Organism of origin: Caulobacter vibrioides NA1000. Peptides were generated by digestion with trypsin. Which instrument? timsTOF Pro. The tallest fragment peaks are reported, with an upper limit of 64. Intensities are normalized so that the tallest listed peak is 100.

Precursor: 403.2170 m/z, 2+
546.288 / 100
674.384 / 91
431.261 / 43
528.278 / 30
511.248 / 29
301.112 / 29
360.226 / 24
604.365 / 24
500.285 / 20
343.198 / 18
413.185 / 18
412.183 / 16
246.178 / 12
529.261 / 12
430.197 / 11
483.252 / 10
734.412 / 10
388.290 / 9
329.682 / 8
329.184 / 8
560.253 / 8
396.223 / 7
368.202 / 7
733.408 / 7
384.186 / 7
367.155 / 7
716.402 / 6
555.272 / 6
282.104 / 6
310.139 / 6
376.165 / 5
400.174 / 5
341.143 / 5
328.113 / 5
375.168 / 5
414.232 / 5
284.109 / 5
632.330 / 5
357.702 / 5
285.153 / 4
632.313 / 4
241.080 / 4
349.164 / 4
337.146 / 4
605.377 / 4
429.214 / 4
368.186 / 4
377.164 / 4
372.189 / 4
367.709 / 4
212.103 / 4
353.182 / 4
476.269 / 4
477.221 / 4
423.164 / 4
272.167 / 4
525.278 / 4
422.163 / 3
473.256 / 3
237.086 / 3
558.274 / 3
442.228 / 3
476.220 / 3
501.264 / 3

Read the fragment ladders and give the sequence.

The precursor sits at m/z 403.2170 with charge 2+, so the neutral mass is 804.419 Da.

y series, read from the C-terminus, starting from water plus a proton (19.018):
y2 246.178: +227.160 = possibly K + V
y3 360.226: +114.048 = N
y4 431.261: +71.035 = A
y5 546.288: +115.027 = D
y6 674.384: +128.096 = K
Beyond the last y ion, up to the whole peptide (MH+): 131.04 = M

Beginning at a proton (1.007), read the b ions from the N-terminus:
b 375.168: +374.161 = residues left unassigned
b 560.253: +185.085 = possibly A + N, or G + Q
Last b -> MH+ - H2O (whole peptide): 227.16 = possibly K + V

That gives MKDAN<gap 227.160>; these steps do not settle the rest.

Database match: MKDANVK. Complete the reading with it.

- VK: calculated 227.163, observed 227.160
Its calculated mass is 804.416 Da, and the precursor gives 804.419.

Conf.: 99%
Ion assignments:
- 546.29: y5
- 674.38: y6
- 431.26: y4
- 528.28: y5-H2O
- 301.11: internal DAN
- 360.23: y3
- 343.20: y3-NH3
- 246.18: y2
- 529.26: y5-NH3
- 329.18: y6-NH3^2
- 560.25: b5
- 375.17: b3
- 414.23: y4-NH3